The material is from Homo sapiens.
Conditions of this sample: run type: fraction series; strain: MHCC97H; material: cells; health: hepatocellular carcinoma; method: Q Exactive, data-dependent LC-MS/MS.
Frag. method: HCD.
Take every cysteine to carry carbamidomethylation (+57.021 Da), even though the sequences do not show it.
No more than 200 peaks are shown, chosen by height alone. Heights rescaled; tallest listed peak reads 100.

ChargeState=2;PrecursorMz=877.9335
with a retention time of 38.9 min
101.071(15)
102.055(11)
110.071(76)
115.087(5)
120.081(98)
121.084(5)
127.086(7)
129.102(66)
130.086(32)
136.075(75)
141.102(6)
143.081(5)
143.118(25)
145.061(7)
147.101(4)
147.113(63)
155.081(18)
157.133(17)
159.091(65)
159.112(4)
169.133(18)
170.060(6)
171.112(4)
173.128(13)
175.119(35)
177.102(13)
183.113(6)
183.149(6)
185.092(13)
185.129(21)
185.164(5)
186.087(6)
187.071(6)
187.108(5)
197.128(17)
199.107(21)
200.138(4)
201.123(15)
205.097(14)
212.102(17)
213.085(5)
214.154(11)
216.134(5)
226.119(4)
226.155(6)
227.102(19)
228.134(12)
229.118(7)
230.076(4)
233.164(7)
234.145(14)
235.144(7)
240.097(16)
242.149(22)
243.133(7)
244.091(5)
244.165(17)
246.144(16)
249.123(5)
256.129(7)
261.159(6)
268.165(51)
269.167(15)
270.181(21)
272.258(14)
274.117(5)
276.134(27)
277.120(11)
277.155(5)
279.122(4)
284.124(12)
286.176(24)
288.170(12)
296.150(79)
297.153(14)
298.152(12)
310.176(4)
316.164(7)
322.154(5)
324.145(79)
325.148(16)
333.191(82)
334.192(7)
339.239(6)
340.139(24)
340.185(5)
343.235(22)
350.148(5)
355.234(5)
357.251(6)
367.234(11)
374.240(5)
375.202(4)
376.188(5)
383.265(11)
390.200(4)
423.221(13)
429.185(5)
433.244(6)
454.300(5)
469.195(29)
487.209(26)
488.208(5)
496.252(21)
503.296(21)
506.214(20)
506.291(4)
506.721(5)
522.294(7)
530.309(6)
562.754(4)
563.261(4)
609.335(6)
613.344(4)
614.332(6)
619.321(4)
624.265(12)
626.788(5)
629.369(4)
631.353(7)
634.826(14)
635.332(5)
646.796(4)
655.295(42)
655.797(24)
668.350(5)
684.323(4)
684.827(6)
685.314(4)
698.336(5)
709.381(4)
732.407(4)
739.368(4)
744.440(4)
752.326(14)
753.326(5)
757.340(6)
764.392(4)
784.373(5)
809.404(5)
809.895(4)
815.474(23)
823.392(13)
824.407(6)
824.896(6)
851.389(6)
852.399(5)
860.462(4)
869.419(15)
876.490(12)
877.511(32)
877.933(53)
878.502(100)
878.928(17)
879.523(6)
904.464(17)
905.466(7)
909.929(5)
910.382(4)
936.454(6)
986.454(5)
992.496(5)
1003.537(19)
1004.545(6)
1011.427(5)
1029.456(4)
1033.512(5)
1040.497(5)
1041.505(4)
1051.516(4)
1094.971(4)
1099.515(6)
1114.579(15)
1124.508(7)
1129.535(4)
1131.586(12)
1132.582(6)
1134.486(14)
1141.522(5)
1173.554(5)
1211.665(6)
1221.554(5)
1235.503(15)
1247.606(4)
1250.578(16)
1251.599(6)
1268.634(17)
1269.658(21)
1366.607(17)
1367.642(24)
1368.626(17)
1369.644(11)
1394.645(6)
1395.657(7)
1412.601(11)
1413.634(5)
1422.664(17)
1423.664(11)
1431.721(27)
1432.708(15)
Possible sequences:
  HWYHQVCLQGLWK (prob. 99%)
Modifications: only the fixed ones; Monoisotopic mass: 1753.8511 Da; Cleavages seen: 12 of 12; From protein: 2'-5'-oligoadenylate synthase 3 (OAS3, Q9Y6K5); Protein positions: 208-220; Species: Homo sapiens
Ions assigned:
147.113 → y(1)+
333.191 → y(2)+
503.296 → y(4)+
631.353 → y(5)+
744.440 → y(6)+
904.464 → y(7)+
1003.537 → y(8)+
1131.586 → y(9)+
1268.634 → y(10)+
634.826 → y(10)++
1431.721 → y(11)+
809.404 → y(12)++
324.145 → b(2)+
487.209 → b(3)+
624.265 → b(4)+
752.326 → b(5)+
851.389 → b(6)+
1011.427 → b(7)+
506.214 → b(7)++
1124.508 → b(8)+
562.754 → b(8)++
626.788 → b(9)++
655.295 → b(10)++
1422.664 → b(11)+
129.102 → y(1)-H2O+
130.086 → y(1)-NH3+
316.164 → y(2)-NH3+
614.332 → y(5)-NH3+
1114.579 → y(9)-NH3+
469.195 → b(3)-H2O+
296.150 → a(2)+
823.392 → a(6)+
869.419 → prec-NH3++
877.933 → prec++
143.118 → int GL-CO
171.112 → int GL
186.087 → int QG
200.138 → int QV-CO
214.154 → int LQ-CO
228.134 → int QV
242.149 → int LQ
322.154 → int WY-CO
350.148 → int WY
429.185 → int YHQ
101.071 → immonium Q
110.071 → immonium H
136.075 → immonium Y
159.091 → immonium W
297.153 → a(2)+ isotope
325.148 → b(2)+ isotope
334.192 → y(2)+ isotope
488.208 → b(3)+ isotope
563.261 → b(8)++ isotope
635.332 → y(10)++ isotope
655.797 → b(10)++ isotope
753.326 → b(5)+ isotope
852.399 → b(6)+ isotope
905.466 → y(7)+ isotope
1004.545 → y(8)+ isotope
1132.582 → y(9)+ isotope
1423.664 → b(11)+ isotope